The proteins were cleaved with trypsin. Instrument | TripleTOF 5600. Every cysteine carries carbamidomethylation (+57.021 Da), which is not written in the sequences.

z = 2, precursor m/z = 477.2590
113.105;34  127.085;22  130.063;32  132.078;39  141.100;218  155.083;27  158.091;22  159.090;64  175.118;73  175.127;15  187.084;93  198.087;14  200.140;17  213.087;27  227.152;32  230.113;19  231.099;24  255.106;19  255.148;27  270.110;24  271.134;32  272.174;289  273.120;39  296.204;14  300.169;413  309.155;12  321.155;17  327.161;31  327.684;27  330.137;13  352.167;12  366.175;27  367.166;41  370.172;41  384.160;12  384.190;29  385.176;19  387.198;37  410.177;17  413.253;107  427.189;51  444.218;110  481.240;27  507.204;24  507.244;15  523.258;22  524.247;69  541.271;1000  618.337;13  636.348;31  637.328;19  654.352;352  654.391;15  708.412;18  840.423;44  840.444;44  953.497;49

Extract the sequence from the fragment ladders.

Converting the precursor at m/z 477.2590 (2+) to neutral mass gives 952.503 Da.

y ladder (C-terminus first), start = water + proton (19.018):
y1 175.118: +156.100 = R
y3 387.198: +212.080 = perhaps D + P (order unknown)
y4 444.218: +57.020 = G
y5 541.271: +97.053 = P
y6 654.352: +113.081 = L/I
y7 840.444: +186.092 = W
Last y ion to whole peptide (MH+): 113.07 = L/I

Here is the b series, read from the N-terminus and starting from a proton (1.007):
b2 300.169: +299.162 = perhaps L/I + W (order unknown)
b3 413.253: +113.084 = L/I

From these steps alone: LWLPG[212.080 Da]R. L stands for leucine or isoleucine, which have the same mass.

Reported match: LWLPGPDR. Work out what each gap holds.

PD accounts for the 212.080 gap (calc. 212.080).
Calculated mass 952.513 Da; observed 952.503 Da.

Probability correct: 90%
Peak labels:
| m/z | ion |
|---|---|
| 127.085 | internal PG-CO |
| 155.083 | internal PG |
| 158.091 | y1-NH3 |
| 159.090 | imm(W) |
| 175.118 | y1 |
| 213.087 | internal PD |
| 270.110 | internal GPD |
| 271.134 | y5²⁺ |
| 272.174 | a2 |
| 273.120 | y2-NH3 |
| 300.169 | b2 |
| 327.684 | y6²⁺ |
| 370.172 | y3-NH3 |
| 387.198 | y3 |
| 413.253 | b3 |
| 427.189 | y4-NH3 |
| 444.218 | y4 |
| 523.258 | y5-H2O |
| 524.247 | y5-NH3 |
| 541.271 | y5 |
| 636.348 | y6-H2O |
| 637.328 | y6-NH3 |
| 654.352 | y6 |
| 840.444 | y7 |